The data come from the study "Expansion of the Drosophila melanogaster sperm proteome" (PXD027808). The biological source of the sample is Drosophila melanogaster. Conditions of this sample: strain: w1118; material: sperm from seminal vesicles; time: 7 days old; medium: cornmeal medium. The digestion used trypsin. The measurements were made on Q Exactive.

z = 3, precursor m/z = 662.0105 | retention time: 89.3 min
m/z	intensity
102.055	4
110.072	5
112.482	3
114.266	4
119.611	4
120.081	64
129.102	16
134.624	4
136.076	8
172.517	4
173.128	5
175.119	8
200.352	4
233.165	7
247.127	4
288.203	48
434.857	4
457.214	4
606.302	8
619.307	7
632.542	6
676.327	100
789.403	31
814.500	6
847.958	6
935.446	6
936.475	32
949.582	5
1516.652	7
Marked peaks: y1 +R 175.12; y2 +I 288.20; y5 +SED 619.31; y6 +G 676.33; y7 +I 789.40; y8 +F 936.48; b4 606.30; immonium E 102.06; immonium F 120.08; immonium Y 136.08
Suggested sequence: KWQYLESIFIGSEDIR (secure, 99%)
Chemical formula: C92H138N22O27
Share of listed intensity explained: 75%
Bond coverage: 7 of 15
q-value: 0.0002
Protein's organism: Drosophila melanogaster
Precursor neutral mass: 1983.010 Da
Residues the ladder does not order: K1-Y4, L5-I8, S12-D14